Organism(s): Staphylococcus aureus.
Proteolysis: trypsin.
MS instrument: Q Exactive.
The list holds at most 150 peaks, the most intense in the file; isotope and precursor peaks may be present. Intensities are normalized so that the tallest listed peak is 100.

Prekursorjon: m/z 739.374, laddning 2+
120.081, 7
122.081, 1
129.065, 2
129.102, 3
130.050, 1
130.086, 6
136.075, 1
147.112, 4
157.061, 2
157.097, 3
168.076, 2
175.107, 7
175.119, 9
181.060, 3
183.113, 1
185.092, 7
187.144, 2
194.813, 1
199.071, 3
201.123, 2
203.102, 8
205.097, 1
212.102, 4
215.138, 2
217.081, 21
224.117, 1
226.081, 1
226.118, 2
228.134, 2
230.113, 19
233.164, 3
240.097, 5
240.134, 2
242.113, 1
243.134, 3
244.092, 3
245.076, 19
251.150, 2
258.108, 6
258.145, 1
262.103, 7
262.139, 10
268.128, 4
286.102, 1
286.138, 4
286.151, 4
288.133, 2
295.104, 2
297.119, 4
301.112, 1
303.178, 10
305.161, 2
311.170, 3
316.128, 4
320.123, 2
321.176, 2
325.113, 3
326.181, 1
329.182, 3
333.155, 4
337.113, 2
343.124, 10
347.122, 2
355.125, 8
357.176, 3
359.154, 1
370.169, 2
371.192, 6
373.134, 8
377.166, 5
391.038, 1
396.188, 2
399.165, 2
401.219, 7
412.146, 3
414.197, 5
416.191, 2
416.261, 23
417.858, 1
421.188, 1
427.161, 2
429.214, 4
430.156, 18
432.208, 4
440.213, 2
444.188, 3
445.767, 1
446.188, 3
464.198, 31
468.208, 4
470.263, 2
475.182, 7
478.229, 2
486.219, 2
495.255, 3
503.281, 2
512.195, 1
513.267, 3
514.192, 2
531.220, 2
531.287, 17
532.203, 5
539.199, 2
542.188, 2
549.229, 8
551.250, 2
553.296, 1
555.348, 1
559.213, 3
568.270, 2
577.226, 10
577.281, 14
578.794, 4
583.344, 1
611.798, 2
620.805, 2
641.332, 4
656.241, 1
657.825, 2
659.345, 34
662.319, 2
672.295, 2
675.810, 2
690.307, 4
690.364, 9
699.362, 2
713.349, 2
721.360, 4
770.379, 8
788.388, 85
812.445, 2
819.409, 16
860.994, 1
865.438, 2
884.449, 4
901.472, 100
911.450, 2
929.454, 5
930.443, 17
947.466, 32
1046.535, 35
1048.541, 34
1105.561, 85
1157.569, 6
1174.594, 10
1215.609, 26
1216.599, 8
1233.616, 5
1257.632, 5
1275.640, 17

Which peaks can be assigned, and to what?
mz,ion
147.112,y1+
262.139,y2+
377.166,y3+
464.198,y4+
577.281,y5+
690.364,y6+
819.409,y7+
947.466,y8+
1046.535,y9+
1174.594,y10+
1275.640,y11+
203.102,b2+
432.208,b4+
129.102,y1-H2O+
130.086,y1-NH3+
359.154,y3-H2O+
446.188,y4-H2O+
929.454,y8-H2O+
930.443,y8-NH3+
1157.569,y10-NH3+
578.794,y10-H2O++
1257.632,y11-H2O+
185.092,b2-H2O+
286.138,b3-H2O+
414.197,b4-H2O+
513.267,b5-H2O+
175.107,a2+
183.113,internal-IS-H2O
201.123,internal-IS
212.102,internal-TQ-H2O
215.138,internal-EL-CO
228.134,internal-QV
230.113,internal-TQ
240.097,internal-QE-H2O
243.134,internal-EL
258.108,internal-QE
311.170,internal-TQV-H2O
329.182,internal-TQV
357.176,internal-VQE
371.192,internal-QEL
470.263,internal-VQEL

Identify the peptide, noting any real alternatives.
TTTQVQELISDDK
Reliability: 0.99
Likely co-fragmented peptide: DEQGFIEQDIQR/2 at m/z 739.35, with y1+ 175.119, b2+ 245.076, y2+ 303.178, b3+ 373.134, y3+ 416.261, b4+ 430.156, y4+ 531.287, b5+ 577.226, y5+ 659.345, b6+ 690.307, y6+ 788.388, y7+ 901.472, y8+ 1048.541, y9+ 1105.561, y10+ 1233.616